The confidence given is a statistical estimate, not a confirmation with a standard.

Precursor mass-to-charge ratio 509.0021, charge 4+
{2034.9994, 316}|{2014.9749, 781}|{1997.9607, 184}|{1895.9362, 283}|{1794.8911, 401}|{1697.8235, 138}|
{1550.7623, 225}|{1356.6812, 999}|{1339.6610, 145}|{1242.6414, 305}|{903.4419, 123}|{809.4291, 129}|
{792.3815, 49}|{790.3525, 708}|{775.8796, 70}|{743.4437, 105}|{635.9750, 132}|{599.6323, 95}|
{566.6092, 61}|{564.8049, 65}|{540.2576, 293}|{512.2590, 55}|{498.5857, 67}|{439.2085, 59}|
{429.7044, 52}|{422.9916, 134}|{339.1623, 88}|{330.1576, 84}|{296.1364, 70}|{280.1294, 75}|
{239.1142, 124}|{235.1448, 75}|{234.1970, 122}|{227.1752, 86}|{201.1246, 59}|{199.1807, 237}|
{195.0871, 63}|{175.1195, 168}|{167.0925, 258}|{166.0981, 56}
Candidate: HTPFH(+57.02)NNYRPQFYVR
Probability correct: 25%
Alternative assignments: (+57.02)-HTPFHNNYRPQFYVR - 25%; H(+57.02)TPFHNNYRPQFYVR - 20%
Localization is not certain.
Annotated peaks, assuming the first: 175.1195 (y1) | 239.1142 (b2) | 330.1576 (b5-H2O²⁺) | 339.1623 (b5²⁺) | 439.2085 (internal PFH(+57.02)) | 540.2576 (internal TPFH(+57.02)) | 564.8049 (y8²⁺) | 566.6092 (y12³⁺) | 775.8796 (y11²⁺) | 809.4291 (y6) | 1242.6414 (y9) | 1339.6610 (y10-NH3) | 1356.6812 (y10) | 1550.7623 (y11) | 1697.8235 (y12) | 1794.8911 (y13) | 1895.9362 (y14)

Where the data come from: Source species: Flavobacterium johnsoniae. Sample details: strain: CJ1827 (streptomycin-resistant derivative of ATCC 17061); material: cell lysate; medium: Casitone Yeast Extract (CYE); extract: anti-GFP co-immunoprecipitation after DSSO cross-linking. Cleavage enzyme: trypsin. Mass spectrometer used: Q Exactive Plus. These are deconvoluted peaks, so an ion of higher charge, the precursor included, can appear at its 1+ m/z.